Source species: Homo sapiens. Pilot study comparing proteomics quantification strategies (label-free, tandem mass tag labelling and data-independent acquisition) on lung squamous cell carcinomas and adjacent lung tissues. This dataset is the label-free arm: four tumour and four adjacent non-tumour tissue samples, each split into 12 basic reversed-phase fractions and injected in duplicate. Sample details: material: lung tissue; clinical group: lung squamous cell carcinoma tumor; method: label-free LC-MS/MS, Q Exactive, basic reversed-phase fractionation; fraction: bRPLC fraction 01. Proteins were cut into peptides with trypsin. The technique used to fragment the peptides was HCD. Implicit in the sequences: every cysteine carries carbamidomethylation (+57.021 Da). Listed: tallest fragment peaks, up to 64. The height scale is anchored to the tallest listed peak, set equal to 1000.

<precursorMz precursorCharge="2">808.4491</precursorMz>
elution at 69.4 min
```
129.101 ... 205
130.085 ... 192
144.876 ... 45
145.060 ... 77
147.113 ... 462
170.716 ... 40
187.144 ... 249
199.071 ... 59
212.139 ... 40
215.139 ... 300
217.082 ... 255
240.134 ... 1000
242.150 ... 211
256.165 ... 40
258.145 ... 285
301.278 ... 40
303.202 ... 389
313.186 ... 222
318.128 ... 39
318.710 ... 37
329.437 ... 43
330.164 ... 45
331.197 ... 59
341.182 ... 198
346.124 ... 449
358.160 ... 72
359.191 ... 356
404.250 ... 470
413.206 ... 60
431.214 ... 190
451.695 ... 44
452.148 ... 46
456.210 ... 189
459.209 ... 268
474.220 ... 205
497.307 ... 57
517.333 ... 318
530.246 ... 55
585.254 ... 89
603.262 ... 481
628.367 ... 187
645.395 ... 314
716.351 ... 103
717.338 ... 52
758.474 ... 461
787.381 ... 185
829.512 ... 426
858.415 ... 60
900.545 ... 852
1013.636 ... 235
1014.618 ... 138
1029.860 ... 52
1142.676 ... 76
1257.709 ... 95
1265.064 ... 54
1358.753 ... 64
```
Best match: [Carbamyl]-TLTDELAALQITGVK 0.99
Modifications: carbamylation on the N-terminus | Molecular formula: C70H122N18O25 | Calculated monoisotopic mass: 1614.8829 Da | Precursor error: +0.5 ppm | Backbone bonds with an ion: 13 of 14 | Observed mass: 1614.884 Da
Assigned peaks: 129.10 [y1-18] | 130.09 [y1-17] | 145.06 [b1] | 147.11 [y1] | 187.14 [internal LT-28] | 199.07 [internal TD-18] | 215.14 [internal LT] | 217.08 [internal TD] | 240.13 [b2-18] | 242.15 [internal LQ] | 256.17 [internal LAA] | 258.15 [b2] | 303.20 [y3] | 313.19 [internal ALQ] | 330.16 [internal LTD] | 331.20 [a3] | 341.18 [b3-18] | 346.12 [internal TDE] | 358.16 [internal DEL] | 359.19 [b3] | 404.25 [y4] | 456.21 [b4-18] | 459.21 [internal LTDE] | 474.22 [b4] | 517.33 [y5] | 585.25 [b5-18] | 603.26 [b5] | 628.37 [y6-17] | 645.40 [y6] | 716.35 [b6] | 758.47 [y7] | 787.38 [b7] | 829.51 [y8] | 858.42 [b8] | 900.55 [y9] | 1013.64 [y10] | 1142.68 [y11] | 1257.71 [y12] | 1358.75 [y13]